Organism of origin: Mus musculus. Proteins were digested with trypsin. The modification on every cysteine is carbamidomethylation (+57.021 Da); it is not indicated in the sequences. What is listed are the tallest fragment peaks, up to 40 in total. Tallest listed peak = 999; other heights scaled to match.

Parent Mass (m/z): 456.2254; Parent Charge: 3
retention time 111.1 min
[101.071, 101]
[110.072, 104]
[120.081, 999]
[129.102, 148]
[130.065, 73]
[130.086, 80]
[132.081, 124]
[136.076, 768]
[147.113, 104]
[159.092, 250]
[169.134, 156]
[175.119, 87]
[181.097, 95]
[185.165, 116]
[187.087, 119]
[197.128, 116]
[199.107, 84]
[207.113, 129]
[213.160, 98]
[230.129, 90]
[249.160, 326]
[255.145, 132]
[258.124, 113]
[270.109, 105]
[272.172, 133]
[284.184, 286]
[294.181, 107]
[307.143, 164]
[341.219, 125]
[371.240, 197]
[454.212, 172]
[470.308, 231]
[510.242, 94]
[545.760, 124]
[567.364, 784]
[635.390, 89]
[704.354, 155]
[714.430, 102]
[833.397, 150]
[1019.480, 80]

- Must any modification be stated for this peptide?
  No, nothing to report.

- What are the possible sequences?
  LYAWEHIFCK (confidence 99%)

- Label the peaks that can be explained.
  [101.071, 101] [?]
[110.072, 104] [imm(H)]
[120.081, 999] [imm(F)]
[129.102, 148] [y1-H2O+]
[130.065, 73] [?]
[130.086, 80] [y1-NH3+]
[132.081, 124] [?]
[136.076, 768] [imm(Y)]
[147.113, 104] [y1+]
[159.092, 250] [imm(W)]
[169.134, 156] [?]
[175.119, 87] [?]
[181.097, 95] [?]
[185.165, 116] [?]
[187.087, 119] [?]
[197.128, 116] [?]
[199.107, 84] [?]
[207.113, 129] [?]
[213.160, 98] [?]
[230.129, 90] [internal AW-CO]
[249.160, 326] [a2+]
[255.145, 132] [?]
[258.124, 113] [internal AW]
[270.109, 105] [?]
[272.172, 133] [?]
[284.184, 286] [?]
[294.181, 107] [?]
[307.143, 164] [y2+]
[341.219, 125] [?]
[371.240, 197] [?]
[454.212, 172] [y3+]
[470.308, 231] [?]
[510.242, 94] [y7++]
[545.760, 124] [y8++]
[567.364, 784] [?]
[635.390, 89] [?]
[704.354, 155] [y5+]
[714.430, 102] [?]
[833.397, 150] [y6+]
[1019.480, 80] [y7+]

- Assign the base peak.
  The annotation at m/z 120.081 is imm(F), which stands for the immonium ion of phenylalanine.

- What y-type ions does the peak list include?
  y1, y2, y3, y5, y6, y7 and y8.

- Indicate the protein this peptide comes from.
  ATP-binding cassette sub-family C member 9 (Abcc9, P70170), residues 505 to 514.

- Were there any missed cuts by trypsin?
  The peptide contains none.